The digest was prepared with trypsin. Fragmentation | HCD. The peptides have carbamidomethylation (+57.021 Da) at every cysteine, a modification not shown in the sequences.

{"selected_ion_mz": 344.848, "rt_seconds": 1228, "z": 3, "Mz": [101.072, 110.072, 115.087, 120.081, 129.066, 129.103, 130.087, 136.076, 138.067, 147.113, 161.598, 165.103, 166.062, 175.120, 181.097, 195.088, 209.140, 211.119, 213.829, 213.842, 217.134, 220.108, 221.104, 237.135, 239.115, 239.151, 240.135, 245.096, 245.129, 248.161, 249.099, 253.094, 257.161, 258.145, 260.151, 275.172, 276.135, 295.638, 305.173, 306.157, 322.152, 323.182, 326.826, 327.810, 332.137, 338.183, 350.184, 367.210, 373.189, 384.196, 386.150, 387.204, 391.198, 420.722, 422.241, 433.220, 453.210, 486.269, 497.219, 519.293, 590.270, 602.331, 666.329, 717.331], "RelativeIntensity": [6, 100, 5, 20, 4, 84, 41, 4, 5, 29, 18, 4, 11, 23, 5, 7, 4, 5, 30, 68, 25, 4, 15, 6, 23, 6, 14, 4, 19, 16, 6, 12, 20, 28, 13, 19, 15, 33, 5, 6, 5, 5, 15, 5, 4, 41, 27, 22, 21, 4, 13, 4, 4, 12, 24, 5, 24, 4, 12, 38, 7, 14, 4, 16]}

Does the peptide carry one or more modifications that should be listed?
Yes: oxidation on M4.

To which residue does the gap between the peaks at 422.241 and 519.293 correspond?
The gap is 97.052, which matches proline (P), residue mass 97.053.

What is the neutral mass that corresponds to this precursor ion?
Computed: 1031.522 Da. Method: (m/z − 1.00728) × 3.

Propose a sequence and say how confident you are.
KTHM[Oxidation]PFQK 99%

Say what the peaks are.
101.072 Imm-Q; 110.072 Imm-H; 120.081 Imm-F; 129.103 y(1)-H2O; 130.087 y(1)-NH3; 147.113 y(1); 257.161 y(2)-H2O; 258.145 y(2)-NH3; 260.151 y(4)++; 275.172 y(2); 306.157 b(5)++; 350.184 b(3)-NH3; 367.210 b(3); 373.189 int. PFQ; 386.150 int. THM[Oxidation]; 422.241 y(3); 497.219 b(4)-NH3; 519.293 y(4); 602.331 y(5)-CH4SO; 666.329 y(5)

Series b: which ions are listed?
b3 and b5.

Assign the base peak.
Identity of m/z 110.072: Imm-H - the immonium ion of histidine.

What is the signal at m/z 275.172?
The ion y(2) accounts for m/z 275.172: the last 2 residues (QK), charge 1+.

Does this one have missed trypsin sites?
The peptide has 1, after K1.